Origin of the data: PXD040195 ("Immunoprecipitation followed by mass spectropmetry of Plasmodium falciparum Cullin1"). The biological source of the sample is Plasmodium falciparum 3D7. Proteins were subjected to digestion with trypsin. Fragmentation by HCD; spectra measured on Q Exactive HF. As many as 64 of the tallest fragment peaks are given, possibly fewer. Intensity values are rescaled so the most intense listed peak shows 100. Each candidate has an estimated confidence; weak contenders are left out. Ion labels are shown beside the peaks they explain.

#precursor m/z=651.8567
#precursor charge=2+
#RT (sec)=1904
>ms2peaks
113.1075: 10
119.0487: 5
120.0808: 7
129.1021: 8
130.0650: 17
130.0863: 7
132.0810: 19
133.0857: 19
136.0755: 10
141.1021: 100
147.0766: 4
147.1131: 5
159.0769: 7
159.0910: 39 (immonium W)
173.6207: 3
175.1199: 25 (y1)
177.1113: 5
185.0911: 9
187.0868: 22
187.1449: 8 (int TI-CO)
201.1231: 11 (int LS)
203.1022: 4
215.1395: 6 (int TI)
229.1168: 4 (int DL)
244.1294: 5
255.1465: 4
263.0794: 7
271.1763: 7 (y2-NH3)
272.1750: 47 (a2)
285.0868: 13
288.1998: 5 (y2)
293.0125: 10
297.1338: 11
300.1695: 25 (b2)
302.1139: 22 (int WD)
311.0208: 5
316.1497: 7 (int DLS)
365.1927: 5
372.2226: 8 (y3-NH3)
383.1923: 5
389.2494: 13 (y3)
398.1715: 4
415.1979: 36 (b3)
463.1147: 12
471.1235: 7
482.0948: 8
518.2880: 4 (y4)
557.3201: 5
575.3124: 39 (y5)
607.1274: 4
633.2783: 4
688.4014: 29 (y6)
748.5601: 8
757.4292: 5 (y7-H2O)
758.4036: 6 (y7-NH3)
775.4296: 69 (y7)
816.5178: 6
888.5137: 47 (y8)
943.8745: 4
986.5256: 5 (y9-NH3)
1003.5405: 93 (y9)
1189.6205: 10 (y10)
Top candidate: LWDLSLGETIR 99%
Mods: none | Theoretical neutral mass: 1301.6980 Da | Mass error: +0.7 ppm | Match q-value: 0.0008 | Protein: Receptor for activated c kinase (PF3D7_0826700, Q8IBA0) | Taxon: Plasmodium falciparum